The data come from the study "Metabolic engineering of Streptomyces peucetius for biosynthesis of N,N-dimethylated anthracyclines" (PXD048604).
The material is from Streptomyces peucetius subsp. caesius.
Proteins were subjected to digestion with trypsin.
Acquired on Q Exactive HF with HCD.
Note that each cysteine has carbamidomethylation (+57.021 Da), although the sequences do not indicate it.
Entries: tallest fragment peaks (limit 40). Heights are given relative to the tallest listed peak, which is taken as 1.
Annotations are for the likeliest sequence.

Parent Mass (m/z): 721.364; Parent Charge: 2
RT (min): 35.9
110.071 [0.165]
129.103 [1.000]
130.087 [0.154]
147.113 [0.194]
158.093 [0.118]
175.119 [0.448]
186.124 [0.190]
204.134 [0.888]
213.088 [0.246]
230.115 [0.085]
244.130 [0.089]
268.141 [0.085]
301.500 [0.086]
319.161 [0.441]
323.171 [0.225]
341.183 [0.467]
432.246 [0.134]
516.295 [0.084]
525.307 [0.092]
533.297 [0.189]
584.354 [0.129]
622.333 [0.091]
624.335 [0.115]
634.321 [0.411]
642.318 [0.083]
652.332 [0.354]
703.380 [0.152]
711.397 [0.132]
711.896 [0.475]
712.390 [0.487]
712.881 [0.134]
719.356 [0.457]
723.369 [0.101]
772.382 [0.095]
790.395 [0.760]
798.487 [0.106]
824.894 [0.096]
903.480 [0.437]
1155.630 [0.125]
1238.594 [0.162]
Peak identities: 147.113 -> y1+ +K, 204.134 -> y2+ +G, 319.161 -> y3+ +D, 432.246 -> y4+ +L, 533.297 -> y5+ +T, 719.356 -> y7+ +GE, 790.395 -> y8+ +A, 903.480 -> y9+ +L, 516.295 -> y10++ +K, 622.333 -> y12++ +PD, 652.332 -> b6+, 723.369 -> b7+ +A, 1238.594 -> b12+, 129.103 -> y1-H2O+, 130.087 -> y1-NH3+, 186.124 -> y2-H2O+, 772.382 -> y8-H2O+, 634.321 -> b6-H2O+, 624.335 -> a6+, 213.088 -> internal PD, 244.130 -> internal DK, 341.183 -> internal PDK, 525.307 -> internal PDKLA
Proposed peptide: [-17.0265]-QSPDKLAGETLDGK
Chance of being right: 99%
Modifications: cyclisation to pyroglutamate on the N-terminus
Elemental formula: C61H100N16O24
Monoisotopic mass: 1440.7096 Da
Share of listed intensity explained: 70%
Neutral mass: 1440.713 Da
Order taken from the database: Q1-S2, P3-D4, G8-E9